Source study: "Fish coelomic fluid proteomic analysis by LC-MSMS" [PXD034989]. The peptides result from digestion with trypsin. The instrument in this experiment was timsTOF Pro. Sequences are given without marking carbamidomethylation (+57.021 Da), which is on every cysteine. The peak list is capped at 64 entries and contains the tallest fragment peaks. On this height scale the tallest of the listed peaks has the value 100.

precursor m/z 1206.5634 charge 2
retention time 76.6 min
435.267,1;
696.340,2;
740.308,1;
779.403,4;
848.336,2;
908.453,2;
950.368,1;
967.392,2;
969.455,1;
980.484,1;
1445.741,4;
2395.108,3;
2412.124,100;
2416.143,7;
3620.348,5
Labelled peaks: y3 = 435.267, y6 = 779.403, y7 = 908.453, y12 = 1445.741, y16^2 = 969.455, b9 = 967.392, b8-H2O = 848.336, b9-NH3 = 950.368, precursor = 2412.124
Peptide call: NTGTTEDFTPQQLAEQDTFLR (confidence 90%)
Elemental formula: C103H158N28O39 | Calculated mass: 2411.1241 Da | Precursor error: -4.9 ppm | Intensity explained: 87% | Backbone bonds with an ion: 5 of 20 | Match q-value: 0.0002 | Order not shown by the fragments: N1-T5, E6-T9, P10-A14, Q16-T18, F19-R21